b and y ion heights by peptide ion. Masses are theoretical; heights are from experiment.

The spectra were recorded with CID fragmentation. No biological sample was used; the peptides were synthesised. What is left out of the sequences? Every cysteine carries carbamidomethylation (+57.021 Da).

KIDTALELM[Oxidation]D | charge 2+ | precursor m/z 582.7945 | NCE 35
242.186 2 b2
281.080 32 y2
357.213 7 b3
386.216 2 b7^2
394.164 52 y3
442.758 13 b8^2
458.261 10 b4
516.276 99 b9^2
523.207 46 y4
529.298 26 b5
636.291 24 y5
642.382 100 b6
707.328 9 y6
771.425 75 b7
808.376 9 y7
884.509 62 b8
923.403 6 y8
1031.544 6 b9

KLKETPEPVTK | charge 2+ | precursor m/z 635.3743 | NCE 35
242.186 15 b2
248.160 26 y2
370.281 15 b3
444.282 67 y4
499.324 20 b4
511.798 9 b9^2
514.785 76 y9^2
562.322 30 b10^2
571.327 100 y10^2
573.324 7 y5
600.372 46 b5
670.377 67 y6
771.425 70 y7
826.467 61 b7
900.467 57 y8
1022.588 39 b9
1028.562 43 y9
1123.636 11 b10
1141.646 17 y10

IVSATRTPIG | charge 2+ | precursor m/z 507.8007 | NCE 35
213.160 25 b2
286.176 7 y3
300.192 4 b3
371.229 3 b4
387.224 5 y4
401.725 8 y8^2
413.743 5 b8^2
451.259 5 y9^2
470.285 52 b9^2
472.277 5 b5
543.325 7 y5
628.378 6 b6
644.373 16 y6
715.410 9 y7
729.425 13 b7
802.442 100 y8
826.478 2 b8
901.510 2 y9

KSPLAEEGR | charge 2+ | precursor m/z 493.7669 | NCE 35
175.119 4 y1
216.134 12 b2
232.140 17 y2
337.677 5 y6^2
361.183 8 y3
378.200 1 b7^2
386.203 63 y7^2
406.711 2 b8^2
426.271 4 b4
429.719 39 y8^2
561.263 15 y5
626.351 5 b6
674.347 7 y6
755.393 13 b7
771.400 100 y7
812.415 2 b8
858.432 65 y8

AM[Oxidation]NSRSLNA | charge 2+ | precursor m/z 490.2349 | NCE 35
204.098 23 y2
219.080 11 b2
317.182 2 y3
333.123 3 b3
381.199 1 y7^2
388.690 9 b7^2
404.214 10 y4
420.155 6 b4
445.711 100 b8^2
454.716 16 y8^2
560.315 5 y5
576.256 15 b5
647.347 9 y6
663.288 4 b6
761.390 48 y7
776.372 80 b7